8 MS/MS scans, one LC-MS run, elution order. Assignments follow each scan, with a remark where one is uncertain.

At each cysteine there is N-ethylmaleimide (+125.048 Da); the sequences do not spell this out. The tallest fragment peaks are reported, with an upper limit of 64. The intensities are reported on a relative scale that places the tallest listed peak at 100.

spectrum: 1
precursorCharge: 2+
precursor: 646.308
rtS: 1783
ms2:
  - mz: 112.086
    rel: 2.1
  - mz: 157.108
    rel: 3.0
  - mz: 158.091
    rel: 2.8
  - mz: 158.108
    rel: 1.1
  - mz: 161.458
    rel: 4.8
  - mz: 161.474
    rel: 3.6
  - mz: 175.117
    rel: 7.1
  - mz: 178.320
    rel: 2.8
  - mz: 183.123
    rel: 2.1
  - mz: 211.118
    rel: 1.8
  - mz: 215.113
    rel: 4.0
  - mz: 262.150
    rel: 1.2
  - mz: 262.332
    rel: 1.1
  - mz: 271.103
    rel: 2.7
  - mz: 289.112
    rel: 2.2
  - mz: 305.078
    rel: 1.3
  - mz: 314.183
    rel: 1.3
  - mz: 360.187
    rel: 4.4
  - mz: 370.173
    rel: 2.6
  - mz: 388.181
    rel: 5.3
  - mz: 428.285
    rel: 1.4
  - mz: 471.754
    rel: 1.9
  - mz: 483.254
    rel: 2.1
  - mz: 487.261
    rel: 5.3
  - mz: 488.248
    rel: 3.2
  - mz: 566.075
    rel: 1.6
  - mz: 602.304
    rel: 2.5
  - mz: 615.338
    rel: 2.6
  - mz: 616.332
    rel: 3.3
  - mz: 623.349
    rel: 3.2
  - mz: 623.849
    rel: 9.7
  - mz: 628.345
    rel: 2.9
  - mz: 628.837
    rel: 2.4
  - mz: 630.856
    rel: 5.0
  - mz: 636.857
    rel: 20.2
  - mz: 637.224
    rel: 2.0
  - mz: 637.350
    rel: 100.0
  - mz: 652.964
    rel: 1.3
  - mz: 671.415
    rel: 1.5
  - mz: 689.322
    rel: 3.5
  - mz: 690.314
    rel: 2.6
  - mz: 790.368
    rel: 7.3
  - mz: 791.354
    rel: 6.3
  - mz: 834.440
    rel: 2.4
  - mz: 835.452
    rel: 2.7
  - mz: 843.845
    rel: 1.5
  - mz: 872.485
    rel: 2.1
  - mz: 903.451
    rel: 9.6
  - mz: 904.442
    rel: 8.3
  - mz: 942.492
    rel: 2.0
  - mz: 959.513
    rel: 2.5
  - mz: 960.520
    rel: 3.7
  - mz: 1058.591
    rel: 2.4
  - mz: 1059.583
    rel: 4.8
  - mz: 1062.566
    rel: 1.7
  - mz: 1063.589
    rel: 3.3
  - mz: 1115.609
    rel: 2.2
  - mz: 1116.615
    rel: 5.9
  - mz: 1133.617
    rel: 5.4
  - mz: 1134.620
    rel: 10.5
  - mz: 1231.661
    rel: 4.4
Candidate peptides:
  SGSGVLTSDPQ(+0.98)SR (fair, 65%)
  SGSGVLTSDPQSR as its M+1 isotope (speculative, 10%)
Interpreted peaks for the first candidate: 112.086 (Imm-R-NH3), 157.108 (y1-H2O), 158.091 (y1-NH3), 175.117 (y1), 262.150 (y2), 271.103 (b4-H2O), 289.112 (b4), 360.187 (a5), 370.173 (b5-H2O), 388.181 (b5), 483.254 (b6-H2O), 488.248 (y4), 602.304 (b7), 690.314 (y6), 791.354 (y7), 904.442 (y8)

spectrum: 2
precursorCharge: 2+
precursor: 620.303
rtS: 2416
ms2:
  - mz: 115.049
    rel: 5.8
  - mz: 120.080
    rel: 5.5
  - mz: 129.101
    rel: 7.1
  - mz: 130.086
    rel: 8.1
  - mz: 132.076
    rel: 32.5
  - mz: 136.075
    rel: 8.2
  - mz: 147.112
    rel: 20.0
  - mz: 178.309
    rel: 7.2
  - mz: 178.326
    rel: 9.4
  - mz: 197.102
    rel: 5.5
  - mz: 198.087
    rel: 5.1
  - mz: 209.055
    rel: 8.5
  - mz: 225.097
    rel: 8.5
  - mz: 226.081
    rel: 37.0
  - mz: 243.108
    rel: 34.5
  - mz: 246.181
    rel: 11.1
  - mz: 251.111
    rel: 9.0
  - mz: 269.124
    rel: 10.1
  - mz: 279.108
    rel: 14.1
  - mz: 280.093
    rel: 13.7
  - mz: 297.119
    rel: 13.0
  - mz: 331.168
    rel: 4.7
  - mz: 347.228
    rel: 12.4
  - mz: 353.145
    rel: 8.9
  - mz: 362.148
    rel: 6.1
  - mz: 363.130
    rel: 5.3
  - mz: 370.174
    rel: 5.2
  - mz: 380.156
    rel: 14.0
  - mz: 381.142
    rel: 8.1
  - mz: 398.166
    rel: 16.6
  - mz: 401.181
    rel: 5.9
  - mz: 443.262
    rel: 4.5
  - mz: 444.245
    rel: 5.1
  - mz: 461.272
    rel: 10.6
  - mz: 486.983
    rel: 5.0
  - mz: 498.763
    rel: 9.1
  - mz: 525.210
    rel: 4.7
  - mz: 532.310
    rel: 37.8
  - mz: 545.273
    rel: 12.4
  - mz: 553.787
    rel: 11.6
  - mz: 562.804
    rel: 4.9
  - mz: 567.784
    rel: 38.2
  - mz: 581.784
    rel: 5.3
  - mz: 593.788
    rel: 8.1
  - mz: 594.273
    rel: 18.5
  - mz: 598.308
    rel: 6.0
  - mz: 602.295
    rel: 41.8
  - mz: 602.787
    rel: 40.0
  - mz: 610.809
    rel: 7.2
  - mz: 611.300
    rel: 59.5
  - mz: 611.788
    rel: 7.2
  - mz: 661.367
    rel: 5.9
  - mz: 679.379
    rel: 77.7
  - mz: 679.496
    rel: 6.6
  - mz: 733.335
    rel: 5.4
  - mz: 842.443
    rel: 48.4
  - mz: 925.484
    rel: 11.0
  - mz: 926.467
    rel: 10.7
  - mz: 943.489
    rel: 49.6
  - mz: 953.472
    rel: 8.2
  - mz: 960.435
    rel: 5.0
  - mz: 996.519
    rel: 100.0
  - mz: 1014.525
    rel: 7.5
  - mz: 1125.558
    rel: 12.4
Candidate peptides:
  N(-17.03)QATYFANTVK (tentative, 55%)
  NQ(-17.03)ATYFANTVK (speculative, 20%)
Interpreted peaks for the first candidate: 120.080 (Imm-F), 129.101 (y1-H2O), 130.086 (y1-NH3), 136.075 (Imm-Y), 147.112 (y1), 198.087 (a2), 209.055 (b2-NH3), 226.081 (b2), 246.181 (y2), 269.124 (a3), 279.108 (b3-H2O), 280.093 (b3-NH3), 297.119 (b3), 347.228 (y3), 370.174 (a4), 380.156 (b4-H2O), 381.142 (b4-NH3), 398.166 (b4), 443.262 (y4-H2O), 444.245 (y4-NH3), 461.272 (y4), 498.763 (y9-H2O++), 532.310 (y5), 611.300 (precursor-H2O++), 611.788 (precursor-NH3++), 661.367 (y6-H2O), 679.379 (y6), 842.443 (y7), 925.484 (y8-H2O), 926.467 (y8-NH3), 943.489 (y8), 996.519 (y9-H2O), 1014.525 (y9), 1125.558 (y10-NH3)

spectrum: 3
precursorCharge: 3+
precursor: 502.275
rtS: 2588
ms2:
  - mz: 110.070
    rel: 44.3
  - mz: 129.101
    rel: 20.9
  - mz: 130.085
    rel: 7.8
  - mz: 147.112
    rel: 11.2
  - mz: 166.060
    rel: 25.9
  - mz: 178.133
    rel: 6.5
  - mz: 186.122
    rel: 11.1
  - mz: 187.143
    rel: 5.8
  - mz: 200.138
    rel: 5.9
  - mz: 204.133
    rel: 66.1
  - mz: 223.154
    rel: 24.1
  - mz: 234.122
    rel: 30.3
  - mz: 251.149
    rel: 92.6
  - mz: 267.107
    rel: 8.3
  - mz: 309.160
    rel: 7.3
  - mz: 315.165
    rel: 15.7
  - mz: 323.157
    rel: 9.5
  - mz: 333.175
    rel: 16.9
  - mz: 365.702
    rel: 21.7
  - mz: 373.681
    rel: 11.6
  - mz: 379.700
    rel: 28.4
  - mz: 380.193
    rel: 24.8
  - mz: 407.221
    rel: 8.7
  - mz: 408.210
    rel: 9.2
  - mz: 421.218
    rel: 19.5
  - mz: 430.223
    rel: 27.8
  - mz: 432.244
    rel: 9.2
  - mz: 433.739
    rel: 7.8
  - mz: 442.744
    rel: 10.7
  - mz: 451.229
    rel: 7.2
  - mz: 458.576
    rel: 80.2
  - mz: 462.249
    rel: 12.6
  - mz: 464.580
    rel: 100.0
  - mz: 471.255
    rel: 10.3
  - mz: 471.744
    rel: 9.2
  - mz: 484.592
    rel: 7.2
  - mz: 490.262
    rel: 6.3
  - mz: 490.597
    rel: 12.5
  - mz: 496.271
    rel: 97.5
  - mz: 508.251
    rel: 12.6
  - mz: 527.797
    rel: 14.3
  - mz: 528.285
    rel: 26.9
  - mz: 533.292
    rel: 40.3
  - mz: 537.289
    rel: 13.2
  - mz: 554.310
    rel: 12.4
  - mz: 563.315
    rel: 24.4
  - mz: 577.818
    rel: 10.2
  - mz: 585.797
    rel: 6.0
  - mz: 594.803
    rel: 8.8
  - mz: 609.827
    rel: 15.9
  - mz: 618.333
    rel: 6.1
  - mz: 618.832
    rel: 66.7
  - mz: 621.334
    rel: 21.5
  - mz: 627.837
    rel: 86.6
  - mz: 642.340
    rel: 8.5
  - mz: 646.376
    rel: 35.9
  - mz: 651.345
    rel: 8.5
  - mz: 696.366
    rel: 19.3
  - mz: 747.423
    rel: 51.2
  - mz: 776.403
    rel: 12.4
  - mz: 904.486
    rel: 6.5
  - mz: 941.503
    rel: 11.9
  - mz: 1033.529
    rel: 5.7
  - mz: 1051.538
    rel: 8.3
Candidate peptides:
  LHEALGHTITVEGK (firm, 99%)
Interpreted peaks: 110.070 (Imm-H), 129.101 (y1-H2O), 130.085 (y1-NH3), 147.112 (y1), 186.122 (y2-H2O), 204.133 (y2), 223.154 (a2), 251.149 (b2), 267.107 (int(HE)), 315.165 (y3-H2O), 333.175 (y3), 365.702 (y7-NH3++), 379.700 (b7++), 380.193 (b3), 421.218 (b8-H2O++), 430.223 (b8++), 432.244 (y4), 433.739 (y8-H2O++), 442.744 (y8++), 451.229 (b4), 462.249 (y9-H2O++), 464.580 (y13+++), 471.255 (y9++), 496.271 (precursor-H2O+++), 527.797 (y10++), 528.285 (b10-H2O++), 533.292 (y5), 537.289 (b10++), 554.310 (y11-H2O++), 563.315 (y11++), 577.818 (b11-H2O++), 618.832 (y12-H2O++), 621.334 (b6), 627.837 (y12++), 642.340 (b12-H2O++), 646.376 (y6), 651.345 (b12++), 696.366 (y13++), 747.423 (y7), 941.503 (y9)

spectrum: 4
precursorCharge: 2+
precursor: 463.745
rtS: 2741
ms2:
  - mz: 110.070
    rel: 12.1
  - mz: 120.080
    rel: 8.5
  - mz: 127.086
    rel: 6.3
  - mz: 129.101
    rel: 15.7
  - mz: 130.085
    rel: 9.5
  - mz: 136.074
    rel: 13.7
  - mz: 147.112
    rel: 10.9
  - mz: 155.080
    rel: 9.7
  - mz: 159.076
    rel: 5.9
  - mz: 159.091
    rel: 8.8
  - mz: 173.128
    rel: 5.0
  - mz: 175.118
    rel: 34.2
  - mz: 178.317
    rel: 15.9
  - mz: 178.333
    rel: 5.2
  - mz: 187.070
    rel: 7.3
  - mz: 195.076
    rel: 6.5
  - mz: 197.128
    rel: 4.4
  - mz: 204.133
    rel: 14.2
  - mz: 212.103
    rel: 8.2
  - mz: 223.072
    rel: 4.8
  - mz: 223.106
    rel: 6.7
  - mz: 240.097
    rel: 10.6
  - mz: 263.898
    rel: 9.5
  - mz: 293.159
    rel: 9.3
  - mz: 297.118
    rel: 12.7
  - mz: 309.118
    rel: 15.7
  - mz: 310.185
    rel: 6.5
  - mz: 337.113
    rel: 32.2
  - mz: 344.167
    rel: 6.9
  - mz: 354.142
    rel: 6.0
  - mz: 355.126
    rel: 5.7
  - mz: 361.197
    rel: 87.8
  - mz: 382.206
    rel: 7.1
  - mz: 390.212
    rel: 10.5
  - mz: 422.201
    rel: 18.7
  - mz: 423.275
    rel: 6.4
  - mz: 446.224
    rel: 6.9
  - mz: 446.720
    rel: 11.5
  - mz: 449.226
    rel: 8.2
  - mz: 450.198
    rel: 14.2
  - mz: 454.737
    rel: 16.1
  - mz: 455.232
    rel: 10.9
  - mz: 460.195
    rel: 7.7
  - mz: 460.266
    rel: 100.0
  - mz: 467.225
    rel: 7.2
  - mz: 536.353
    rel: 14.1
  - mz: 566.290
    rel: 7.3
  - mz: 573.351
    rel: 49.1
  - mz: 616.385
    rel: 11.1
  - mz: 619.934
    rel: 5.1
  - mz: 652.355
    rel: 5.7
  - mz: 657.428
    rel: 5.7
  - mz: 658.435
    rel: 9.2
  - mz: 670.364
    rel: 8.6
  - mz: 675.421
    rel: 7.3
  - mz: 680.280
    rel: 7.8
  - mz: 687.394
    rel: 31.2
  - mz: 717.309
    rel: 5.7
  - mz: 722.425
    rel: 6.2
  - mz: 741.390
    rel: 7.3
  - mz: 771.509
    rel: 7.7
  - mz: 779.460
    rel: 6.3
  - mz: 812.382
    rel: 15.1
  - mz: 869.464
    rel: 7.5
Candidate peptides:
  GE(-18.01)ANLVWR (fair, 80%)
Interpreted peaks: 159.091 (Imm-W), 175.118 (y1), 212.103 (a3), 240.097 (b3), 297.118 (int(E(-18.01)AN)), 337.113 (b4-NH3), 344.167 (y2-NH3), 354.142 (b4), 361.197 (y2), 450.198 (b5-NH3), 454.737 (precursor-H2O++), 455.232 (precursor-NH3++), 460.266 (y3), 467.225 (b5), 566.290 (b6), 573.351 (y4), 670.364 (y5-NH3), 687.394 (y5), 869.464 (y7)

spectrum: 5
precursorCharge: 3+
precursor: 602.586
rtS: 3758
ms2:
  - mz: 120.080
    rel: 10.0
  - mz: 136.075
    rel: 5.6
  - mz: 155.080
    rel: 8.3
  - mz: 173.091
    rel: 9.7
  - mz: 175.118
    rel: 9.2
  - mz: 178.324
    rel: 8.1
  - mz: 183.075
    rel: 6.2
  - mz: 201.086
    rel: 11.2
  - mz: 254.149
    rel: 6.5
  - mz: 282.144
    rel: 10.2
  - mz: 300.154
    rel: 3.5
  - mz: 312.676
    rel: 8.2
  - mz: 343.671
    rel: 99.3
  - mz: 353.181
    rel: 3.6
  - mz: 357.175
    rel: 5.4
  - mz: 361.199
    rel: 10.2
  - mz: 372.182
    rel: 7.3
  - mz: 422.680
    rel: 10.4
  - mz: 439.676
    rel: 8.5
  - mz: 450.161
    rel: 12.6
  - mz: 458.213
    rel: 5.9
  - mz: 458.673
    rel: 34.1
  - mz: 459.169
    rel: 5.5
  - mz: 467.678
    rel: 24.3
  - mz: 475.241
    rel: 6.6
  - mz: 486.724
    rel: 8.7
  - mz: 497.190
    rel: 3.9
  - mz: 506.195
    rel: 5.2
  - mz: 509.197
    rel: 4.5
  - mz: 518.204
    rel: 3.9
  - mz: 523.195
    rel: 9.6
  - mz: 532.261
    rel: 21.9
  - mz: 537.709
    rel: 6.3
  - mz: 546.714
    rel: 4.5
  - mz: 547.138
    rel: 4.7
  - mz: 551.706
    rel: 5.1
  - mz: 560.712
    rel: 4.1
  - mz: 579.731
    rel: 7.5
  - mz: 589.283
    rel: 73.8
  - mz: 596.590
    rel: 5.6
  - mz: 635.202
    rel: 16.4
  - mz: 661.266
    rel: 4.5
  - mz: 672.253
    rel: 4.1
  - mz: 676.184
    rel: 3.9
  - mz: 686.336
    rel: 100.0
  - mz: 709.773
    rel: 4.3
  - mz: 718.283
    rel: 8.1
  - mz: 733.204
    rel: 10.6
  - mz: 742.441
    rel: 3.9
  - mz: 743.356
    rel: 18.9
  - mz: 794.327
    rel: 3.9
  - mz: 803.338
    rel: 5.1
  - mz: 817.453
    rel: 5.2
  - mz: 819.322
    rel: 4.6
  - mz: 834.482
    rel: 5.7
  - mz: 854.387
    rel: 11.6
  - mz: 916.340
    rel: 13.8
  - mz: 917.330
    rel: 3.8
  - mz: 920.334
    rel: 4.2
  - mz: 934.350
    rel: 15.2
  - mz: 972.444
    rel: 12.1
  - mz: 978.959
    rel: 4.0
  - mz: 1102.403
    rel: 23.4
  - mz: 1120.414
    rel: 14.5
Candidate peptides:
  EAVANYFDEGPGGNWR and an aluminium ion in place of three protons (+23.958 Da), position not fixed by the fragments (good, 90%)
Interpreted peaks: 120.080 (Imm-F), 136.075 (Imm-Y), 155.080 (int(GP)), 173.091 (a2), 175.118 (y1), 183.075 (b2-H2O), 201.086 (b2), 282.144 (b3-H2O), 300.154 (b3), 343.671 (y6++), 353.181 (b4-H2O), 361.199 (y2), 372.182 (y7++), 458.213 (y3-NH3), 475.241 (y3), 497.190 (y9-H2O++), 506.195 (y9++), 532.261 (y4), 579.731 (y10++), 589.283 (y5), 661.266 (y11++), 686.336 (y6), 709.773 (y12-NH3++), 718.283 (y12++), 743.356 (y7), 794.327 (y14-H2O++), 803.338 (y14++), 854.387 (y8-H2O), 916.340 (b8-H2O), 917.330 (b8-NH3), 934.350 (b8), 1102.403 (b10-H2O), 1120.414 (b10)

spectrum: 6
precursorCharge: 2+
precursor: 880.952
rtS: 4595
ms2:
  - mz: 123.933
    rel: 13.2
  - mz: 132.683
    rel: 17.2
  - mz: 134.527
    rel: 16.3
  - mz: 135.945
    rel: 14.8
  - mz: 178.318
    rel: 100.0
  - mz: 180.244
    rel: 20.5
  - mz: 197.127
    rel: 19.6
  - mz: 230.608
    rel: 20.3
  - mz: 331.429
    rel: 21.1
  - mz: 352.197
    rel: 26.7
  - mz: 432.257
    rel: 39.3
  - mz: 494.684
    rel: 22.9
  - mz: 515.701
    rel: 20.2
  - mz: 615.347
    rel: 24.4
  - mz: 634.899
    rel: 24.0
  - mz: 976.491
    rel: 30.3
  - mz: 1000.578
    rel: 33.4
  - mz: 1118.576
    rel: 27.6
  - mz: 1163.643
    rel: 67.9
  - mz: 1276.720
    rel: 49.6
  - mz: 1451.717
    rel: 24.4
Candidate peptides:
  VPLEGFAALQGMN(+0.98)GVTR (fair, 80%)
Interpreted peaks: 197.127 (b2), 432.257 (y4), 976.491 (y9), 1118.576 (y11), 1451.717 (y14)

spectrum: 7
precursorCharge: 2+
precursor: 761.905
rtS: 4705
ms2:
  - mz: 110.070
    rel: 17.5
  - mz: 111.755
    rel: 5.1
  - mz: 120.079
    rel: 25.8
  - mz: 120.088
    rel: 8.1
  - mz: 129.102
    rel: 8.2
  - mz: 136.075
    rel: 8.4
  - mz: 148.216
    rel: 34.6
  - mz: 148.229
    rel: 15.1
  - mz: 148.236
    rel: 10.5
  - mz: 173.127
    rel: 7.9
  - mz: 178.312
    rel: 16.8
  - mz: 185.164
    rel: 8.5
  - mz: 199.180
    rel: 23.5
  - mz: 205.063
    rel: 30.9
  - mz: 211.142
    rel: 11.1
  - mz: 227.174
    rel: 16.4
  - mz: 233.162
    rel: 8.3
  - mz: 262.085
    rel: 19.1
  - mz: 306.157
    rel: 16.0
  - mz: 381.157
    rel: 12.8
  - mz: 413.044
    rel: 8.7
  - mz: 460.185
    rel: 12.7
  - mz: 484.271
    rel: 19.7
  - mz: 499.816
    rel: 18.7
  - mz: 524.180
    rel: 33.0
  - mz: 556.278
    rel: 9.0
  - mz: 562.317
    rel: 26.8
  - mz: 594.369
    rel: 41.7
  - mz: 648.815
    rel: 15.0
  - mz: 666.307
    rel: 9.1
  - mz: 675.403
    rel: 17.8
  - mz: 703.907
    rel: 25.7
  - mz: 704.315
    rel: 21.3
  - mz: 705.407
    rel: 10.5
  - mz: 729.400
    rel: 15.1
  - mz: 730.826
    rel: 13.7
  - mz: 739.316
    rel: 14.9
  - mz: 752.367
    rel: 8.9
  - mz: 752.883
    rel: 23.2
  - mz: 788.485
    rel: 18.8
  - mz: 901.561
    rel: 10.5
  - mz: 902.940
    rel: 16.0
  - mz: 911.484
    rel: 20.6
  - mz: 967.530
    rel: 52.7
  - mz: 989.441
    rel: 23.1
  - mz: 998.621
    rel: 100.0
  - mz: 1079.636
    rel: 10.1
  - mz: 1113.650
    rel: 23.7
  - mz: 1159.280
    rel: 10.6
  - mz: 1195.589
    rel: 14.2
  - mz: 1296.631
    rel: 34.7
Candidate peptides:
  M(+15.99)GGFDPILLSSGALK as its M+1 isotope (firm, 99%)
Interpreted peaks: 120.079 (Imm-F), 129.102 (y1-H2O), 205.063 (b2), 262.085 (b3), 499.816 (y10++), 524.180 (b5), 562.317 (y6), 675.403 (y7), 729.400 (precursor-CH4SO++), 752.883 (precursor-NH3++), 788.485 (y8), 901.561 (y9), 998.621 (y10), 1113.650 (y11)

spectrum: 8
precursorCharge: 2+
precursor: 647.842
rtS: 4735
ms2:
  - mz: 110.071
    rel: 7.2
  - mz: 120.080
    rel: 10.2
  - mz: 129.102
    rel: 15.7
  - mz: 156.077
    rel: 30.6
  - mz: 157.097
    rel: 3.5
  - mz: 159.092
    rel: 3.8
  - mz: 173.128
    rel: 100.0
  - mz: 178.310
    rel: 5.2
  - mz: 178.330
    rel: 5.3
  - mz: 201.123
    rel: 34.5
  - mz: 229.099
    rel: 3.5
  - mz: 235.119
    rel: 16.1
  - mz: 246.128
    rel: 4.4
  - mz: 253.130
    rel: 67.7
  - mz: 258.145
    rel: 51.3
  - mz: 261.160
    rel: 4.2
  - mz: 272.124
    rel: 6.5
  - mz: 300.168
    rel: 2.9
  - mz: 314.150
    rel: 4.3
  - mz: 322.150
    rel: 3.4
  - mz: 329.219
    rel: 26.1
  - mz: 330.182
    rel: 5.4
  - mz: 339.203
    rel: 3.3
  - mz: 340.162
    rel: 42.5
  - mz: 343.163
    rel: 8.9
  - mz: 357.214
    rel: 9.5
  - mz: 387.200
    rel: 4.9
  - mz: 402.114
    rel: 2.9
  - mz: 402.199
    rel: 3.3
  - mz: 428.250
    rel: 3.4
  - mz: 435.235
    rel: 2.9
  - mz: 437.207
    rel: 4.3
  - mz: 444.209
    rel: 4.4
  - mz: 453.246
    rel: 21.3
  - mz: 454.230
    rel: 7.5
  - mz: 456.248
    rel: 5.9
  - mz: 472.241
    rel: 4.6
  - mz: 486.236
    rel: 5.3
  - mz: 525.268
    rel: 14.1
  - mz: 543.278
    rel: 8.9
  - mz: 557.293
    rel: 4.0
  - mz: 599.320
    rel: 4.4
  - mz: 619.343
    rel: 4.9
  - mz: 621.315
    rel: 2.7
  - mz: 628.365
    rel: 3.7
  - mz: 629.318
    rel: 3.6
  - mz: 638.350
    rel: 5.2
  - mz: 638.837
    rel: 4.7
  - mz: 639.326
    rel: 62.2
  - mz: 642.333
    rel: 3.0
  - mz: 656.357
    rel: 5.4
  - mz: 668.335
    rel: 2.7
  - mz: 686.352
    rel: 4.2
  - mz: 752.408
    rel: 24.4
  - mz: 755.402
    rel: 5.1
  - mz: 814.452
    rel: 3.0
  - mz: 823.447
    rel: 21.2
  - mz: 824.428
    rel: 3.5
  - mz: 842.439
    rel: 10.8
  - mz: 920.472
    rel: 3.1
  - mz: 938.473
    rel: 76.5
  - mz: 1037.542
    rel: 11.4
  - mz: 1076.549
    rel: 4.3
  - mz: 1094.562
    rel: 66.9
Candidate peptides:
  SLGVDAIWLSPH (firm, 99%)
Interpreted peaks: 110.071 (Imm-H), 129.102 (int(GV-CO)), 156.077 (y1), 157.097 (int(GV)), 159.092 (Imm-W), 173.128 (a2), 201.123 (b2), 235.119 (y2-H2O), 253.130 (y2), 258.145 (b3), 272.124 (int(GVD)), 322.150 (y3-H2O), 329.219 (a4), 339.203 (b4-H2O), 340.162 (y3), 343.163 (int(GVDA)), 357.214 (b4), 387.200 (int(WLS)), 435.235 (y4-H2O), 453.246 (y4), 454.230 (b5-H2O), 472.241 (b5), 486.236 (int(DAIW)), 525.268 (b6-H2O), 543.278 (b6), 621.315 (y5-H2O), 628.365 (a7), 638.350 (b7-H2O), 638.837 (precursor-H2O++), 639.326 (y5), 656.357 (b7), 752.408 (y6), 823.447 (y7), 824.428 (b8-H2O), 842.439 (b8), 938.473 (y8), 1037.542 (y9), 1076.549 (y10-H2O), 1094.562 (y10)

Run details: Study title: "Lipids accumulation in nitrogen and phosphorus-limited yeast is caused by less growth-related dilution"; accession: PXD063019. Species in the dataset: Yarrowia lipolytica and Rhodotorula toruloides. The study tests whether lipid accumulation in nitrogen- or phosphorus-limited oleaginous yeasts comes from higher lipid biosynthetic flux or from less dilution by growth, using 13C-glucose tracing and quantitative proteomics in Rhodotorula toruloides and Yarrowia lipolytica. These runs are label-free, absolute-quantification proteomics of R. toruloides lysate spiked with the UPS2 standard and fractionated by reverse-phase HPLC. Experimental condition: strain: IFO0880; material: cells; method: label-free data-dependent acquisition, Orbitrap Fusion Lumos. Proteins were cut into peptides with trypsin. Precursor fragmentation: HCD.